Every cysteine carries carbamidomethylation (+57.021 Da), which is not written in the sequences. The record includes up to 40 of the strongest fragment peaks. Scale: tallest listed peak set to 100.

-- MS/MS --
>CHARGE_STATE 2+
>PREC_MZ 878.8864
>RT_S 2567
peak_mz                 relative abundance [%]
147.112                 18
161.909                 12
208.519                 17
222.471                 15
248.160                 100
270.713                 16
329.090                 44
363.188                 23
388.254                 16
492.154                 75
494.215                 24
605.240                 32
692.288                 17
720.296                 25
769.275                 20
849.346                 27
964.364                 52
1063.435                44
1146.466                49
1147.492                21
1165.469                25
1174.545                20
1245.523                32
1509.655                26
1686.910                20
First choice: [Gln->pyro-Glu]-QGSPTEHEDVTVMDTK
How sure: confident, 99%
Mods: cyclisation to pyroglutamate on the N-terminus
Elemental formula: C72H113N19O30S
Precursor mass error: -2.2 ppm
Explained intensity: 46%
Bond coverage: 8 of 15
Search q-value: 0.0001
Protein's organism: Homo sapiens
Peak assignments:
ion	m/z
y1	147.112
y2	248.160
y3	363.188
b7	720.296
b8	849.346
b9	964.364
b10	1063.435
b11-H2O	1146.466
y10	1174.545

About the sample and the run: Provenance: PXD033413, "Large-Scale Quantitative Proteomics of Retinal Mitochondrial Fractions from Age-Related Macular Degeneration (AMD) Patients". The biological material was derived from Homo sapiens. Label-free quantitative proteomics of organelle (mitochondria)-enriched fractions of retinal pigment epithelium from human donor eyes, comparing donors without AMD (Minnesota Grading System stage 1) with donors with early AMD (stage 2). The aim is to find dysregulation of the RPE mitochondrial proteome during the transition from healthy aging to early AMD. Sample conditions: material: retinal pigment epithelium, organelle-enriched fraction; clinical group: early AMD (Minnesota Grading System stage 2). The peptides come from proteins digested with trypsin. Acquisition was done on Orbitrap Fusion Lumos.